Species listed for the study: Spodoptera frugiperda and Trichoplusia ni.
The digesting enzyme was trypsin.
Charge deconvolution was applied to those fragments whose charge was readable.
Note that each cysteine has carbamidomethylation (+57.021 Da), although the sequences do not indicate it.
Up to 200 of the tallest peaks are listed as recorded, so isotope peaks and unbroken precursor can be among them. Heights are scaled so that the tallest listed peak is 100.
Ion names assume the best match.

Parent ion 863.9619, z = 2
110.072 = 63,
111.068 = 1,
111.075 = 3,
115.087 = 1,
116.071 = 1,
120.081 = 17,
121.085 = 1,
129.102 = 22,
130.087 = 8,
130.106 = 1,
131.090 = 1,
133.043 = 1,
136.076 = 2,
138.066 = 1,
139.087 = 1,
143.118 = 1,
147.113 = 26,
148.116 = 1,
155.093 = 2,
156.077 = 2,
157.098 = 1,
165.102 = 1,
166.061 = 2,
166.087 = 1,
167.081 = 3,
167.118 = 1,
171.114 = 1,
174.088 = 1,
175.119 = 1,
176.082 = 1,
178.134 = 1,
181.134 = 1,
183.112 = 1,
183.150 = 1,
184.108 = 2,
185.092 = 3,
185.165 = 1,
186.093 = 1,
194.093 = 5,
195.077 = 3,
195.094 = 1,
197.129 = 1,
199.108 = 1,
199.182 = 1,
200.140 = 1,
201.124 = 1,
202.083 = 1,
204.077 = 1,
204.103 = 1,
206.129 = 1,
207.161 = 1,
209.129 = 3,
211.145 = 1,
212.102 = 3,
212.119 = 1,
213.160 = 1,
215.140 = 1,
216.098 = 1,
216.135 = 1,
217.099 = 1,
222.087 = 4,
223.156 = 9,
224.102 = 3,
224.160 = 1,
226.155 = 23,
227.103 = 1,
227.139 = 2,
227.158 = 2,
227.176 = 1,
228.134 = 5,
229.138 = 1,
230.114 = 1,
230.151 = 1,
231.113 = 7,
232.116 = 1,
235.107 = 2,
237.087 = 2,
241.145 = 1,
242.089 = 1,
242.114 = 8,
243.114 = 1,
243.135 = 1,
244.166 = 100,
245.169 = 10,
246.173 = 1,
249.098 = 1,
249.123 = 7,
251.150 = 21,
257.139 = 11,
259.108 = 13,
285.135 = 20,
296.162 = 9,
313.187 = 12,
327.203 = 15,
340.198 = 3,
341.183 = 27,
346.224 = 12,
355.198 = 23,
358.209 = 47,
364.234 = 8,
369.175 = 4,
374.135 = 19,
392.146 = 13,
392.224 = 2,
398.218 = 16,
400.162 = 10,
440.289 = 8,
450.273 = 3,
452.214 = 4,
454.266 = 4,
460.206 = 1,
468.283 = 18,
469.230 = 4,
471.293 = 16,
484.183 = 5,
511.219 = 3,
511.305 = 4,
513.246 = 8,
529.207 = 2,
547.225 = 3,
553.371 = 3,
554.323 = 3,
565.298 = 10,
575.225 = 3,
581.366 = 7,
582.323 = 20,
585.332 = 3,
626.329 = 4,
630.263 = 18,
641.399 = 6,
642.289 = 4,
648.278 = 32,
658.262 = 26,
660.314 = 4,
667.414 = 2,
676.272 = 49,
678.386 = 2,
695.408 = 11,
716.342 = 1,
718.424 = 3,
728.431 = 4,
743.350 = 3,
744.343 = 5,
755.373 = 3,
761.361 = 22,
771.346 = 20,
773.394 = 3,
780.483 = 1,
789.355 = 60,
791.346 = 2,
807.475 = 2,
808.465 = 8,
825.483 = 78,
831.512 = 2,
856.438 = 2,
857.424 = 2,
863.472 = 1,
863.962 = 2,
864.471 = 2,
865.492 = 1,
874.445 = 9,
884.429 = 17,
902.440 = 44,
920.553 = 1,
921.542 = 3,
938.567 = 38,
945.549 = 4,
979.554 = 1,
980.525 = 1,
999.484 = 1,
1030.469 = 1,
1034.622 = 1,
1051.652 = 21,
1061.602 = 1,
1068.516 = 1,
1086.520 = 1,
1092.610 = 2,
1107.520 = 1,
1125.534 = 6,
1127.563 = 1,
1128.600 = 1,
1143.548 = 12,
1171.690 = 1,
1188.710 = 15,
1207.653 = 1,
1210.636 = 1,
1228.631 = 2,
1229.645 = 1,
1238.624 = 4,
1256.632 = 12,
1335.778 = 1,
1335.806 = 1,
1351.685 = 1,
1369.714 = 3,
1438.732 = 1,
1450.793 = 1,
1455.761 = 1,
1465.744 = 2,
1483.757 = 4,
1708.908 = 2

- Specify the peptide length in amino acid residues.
  The peptide is 15 residues long.

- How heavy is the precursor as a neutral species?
  Computed: 1725.909 Da. Method: (m/z − 1.00728) × 2.

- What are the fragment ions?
  110.072  immonium H
111.075  immonium H isotope
120.081  immonium F
121.085  immonium F isotope
129.102  y1-H2O
130.087  y1-NH3
130.106  y1-H2O isotope
131.090  y1-NH3 isotope
143.118  internal-GI-CO
147.113  y1
148.116  y1 isotope
157.098  internal-PS-CO
167.081  internal-PS-H2O
171.114  internal-GI
183.150  internal-LP-CO
184.108  internal-NP-CO
185.092  internal-PS
199.182  internal-LL-CO
200.140  internal-IN-CO
211.145  internal-LP
212.102  internal-NP
223.156  internal-HL-CO
224.102  internal-PSG-H2O
224.160  internal-HL-CO isotope
226.155  y2-H2O
227.139  y2-NH3
227.158  y2-H2O isotope
227.176  internal-LL
228.134  internal-IN
229.138  internal-IN isotope
242.114  internal-PSG
243.114  internal-PSG isotope
244.166  y2
245.169  y2 isotope
246.173  y2 2nd isotope
249.123  a2
251.150  internal-HL
257.139  internal-FH-CO
259.108  b2-H2O
285.135  internal-FH
340.198  y3-H2O
341.183  y3-NH3
355.198  internal-LPSG
358.209  y3
364.234  internal-HLL
374.135  b3-H2O
392.146  b3
398.218  internal-FHL
400.162  internal-DFH
454.266  y4-NH3
468.283  internal-PSGII
471.293  y4
511.305  internal-FHLL
513.246  internal-DFHL
582.323  internal-PSGIIN
641.399  y6
648.278  a5
658.262  b5-H2O
676.272  b5
728.431  y7
761.361  a6
771.346  b6-H2O
789.355  b6
807.475  y8-H2O
825.483  y8
863.962  precursor^2
864.471  precursor^2 isotope
874.445  a7
884.429  b7-H2O
902.440  b7
920.553  y9-H2O
921.542  y9-NH3
938.567  y9
1034.622  y10-NH3
1051.652  y10
1068.516  b9-H2O
1086.520  b9
1125.534  b10-H2O
1143.548  b10
1171.690  y11-NH3
1188.710  y11
1228.631  a11
1229.645  a11 isotope
1238.624  b11-H2O
1256.632  b11
1335.778  y12
1369.714  b12
1455.761  a13
1465.744  b13-H2O
1483.757  b13

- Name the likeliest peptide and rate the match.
  EFDFHLLPSGIINPK
Estimated confidence: 99%